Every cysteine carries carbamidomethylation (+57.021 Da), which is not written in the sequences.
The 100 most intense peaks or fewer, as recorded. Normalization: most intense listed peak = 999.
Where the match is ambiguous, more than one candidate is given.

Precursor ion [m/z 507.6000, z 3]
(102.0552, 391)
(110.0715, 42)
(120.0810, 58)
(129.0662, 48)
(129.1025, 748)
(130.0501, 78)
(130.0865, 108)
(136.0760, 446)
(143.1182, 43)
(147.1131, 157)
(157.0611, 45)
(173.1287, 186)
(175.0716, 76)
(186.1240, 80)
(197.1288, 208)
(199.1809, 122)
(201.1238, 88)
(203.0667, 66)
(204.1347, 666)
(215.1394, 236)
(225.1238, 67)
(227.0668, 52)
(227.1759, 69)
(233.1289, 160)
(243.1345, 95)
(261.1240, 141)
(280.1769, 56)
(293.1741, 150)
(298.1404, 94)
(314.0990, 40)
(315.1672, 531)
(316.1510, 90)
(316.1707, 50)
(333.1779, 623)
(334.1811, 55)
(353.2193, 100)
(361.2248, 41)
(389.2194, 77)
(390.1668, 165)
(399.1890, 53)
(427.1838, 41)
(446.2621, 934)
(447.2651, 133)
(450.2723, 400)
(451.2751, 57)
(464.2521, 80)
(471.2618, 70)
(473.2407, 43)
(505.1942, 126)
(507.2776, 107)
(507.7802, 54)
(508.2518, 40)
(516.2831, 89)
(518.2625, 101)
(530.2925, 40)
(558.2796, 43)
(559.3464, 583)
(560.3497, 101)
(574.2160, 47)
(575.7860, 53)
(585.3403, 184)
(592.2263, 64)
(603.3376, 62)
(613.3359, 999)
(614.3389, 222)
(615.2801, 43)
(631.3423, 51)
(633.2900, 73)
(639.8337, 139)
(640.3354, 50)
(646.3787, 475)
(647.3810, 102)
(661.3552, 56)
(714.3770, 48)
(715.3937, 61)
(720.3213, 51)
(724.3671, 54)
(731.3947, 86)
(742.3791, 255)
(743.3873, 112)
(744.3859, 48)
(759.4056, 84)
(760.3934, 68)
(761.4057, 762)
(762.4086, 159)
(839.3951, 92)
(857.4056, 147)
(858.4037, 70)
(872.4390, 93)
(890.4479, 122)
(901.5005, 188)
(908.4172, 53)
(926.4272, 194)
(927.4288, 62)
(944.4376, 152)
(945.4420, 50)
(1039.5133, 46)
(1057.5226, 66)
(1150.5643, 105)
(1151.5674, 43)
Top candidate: ELKPYEN[Deamidated]SLIEGK (confident)
Monoisotopic mass: 1519.7770 Da
Precursor error: +0.8 ppm
Bond coverage: 10 of 12
Neutral mass: 1519.778 Da
Peak assignments: y1 at 147.1131, y2 at 204.1347, y3 at 333.1779, y4 at 446.2621, y5 at 559.3464, y5^2 at 280.1769, y6 at 646.3787, y7 at 761.4057, y8 at 890.4479, y10 at 1150.5643, y10^2 at 575.7860, y11^2 at 639.8337, b2 at 243.1345, b5 at 631.3423, b6 at 760.3934, y1-18 at 129.1025, y1-17 at 130.0865, y2-18 at 186.1240, y3-18 at 315.1672, y3-17 at 316.1510, y8-18 at 872.4390, b2-18 at 225.1238, b3-18 at 353.2193, b4-18 at 450.2723, b5-18 at 613.3359, b6-18 at 742.3791, b7-18 at 857.4056, b8-18 at 944.4376, b9-18 at 1057.5226, a1 at 102.0552, a2 at 215.1394, internal SL-28 at 173.1287, internal N[Deamidated]S-28 at 175.0716, internal LI-28 at 199.1809, internal SL at 201.1238, internal N[Deamidated]S at 203.0667, internal LI at 227.1759, internal PY-28 at 233.1289, internal PY at 261.1240, internal KPY at 389.2194, internal PYE at 390.1668, internal PYEN[Deamidated] at 505.1942, internal KPYE at 518.2625, internal PYEN[Deamidated]S at 592.2263, imm. Y at 136.0760, y3-18+i at 316.1707, y3+i at 334.1811, y4+i at 447.2651, b4-18+i at 451.2751, y5+i at 560.3497, b5-18+i at 614.3389, y11^2+i at 640.3354, y6+i at 647.3810, b6-18+i at 743.3873, b6-18+2i at 744.3859, y7+i at 762.4086, b7-18+i at 858.4037, b8-18+i at 945.4420, y10+i at 1151.5674

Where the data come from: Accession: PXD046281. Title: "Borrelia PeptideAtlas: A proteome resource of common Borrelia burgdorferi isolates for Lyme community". Taxonomy: Borreliella burgdorferi. Recorded for this sample: run type: fraction series; strain: B31-5A4; extract: total proteome, high pH reversed-phase fractionation; fraction: fraction 9.